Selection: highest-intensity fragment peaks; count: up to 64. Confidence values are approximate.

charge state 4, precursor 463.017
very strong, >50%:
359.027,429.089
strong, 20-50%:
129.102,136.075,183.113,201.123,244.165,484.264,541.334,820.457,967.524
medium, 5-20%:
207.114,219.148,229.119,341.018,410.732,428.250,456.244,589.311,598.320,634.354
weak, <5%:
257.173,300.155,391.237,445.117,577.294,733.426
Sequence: LKGELLEVFSVDKFPK
Confidence: almost certain
Modifications: none | Formula: C88H141N19O24 | Taxon: Pseudomonas putida | Precursor neutral mass: 1848.039 Da | Residues whose order the peaks leave open: L1-E4, E7-V8, D12-K13, P15-K16
Assignments:
- y2, 244.17
- y3, 391.24
- y5, 634.35
- y6, 733.43
- y7, 820.46
- y7++, 410.73
- y8, 967.52
- y8++, 484.26
- y10++, 598.32
- b4, 428.25
- b5, 541.33
- y1-H2O, 129.10
- y10-H2O++, 589.31
- internal-EV-CO, 201.12
- internal-EV, 229.12
- internal-GEL, 300.16

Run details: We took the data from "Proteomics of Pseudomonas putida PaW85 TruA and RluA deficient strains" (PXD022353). This one is from Pseudomonas putida KT2440. Experimental condition: strain: PaW85 (KT2440 isogenic); material: whole cells; genotype: rluA deletion; medium: M9 glucose + casamino acids; time: mid-log phase. The protease used was trypsin. The measurements were made on LTQ Orbitrap XL.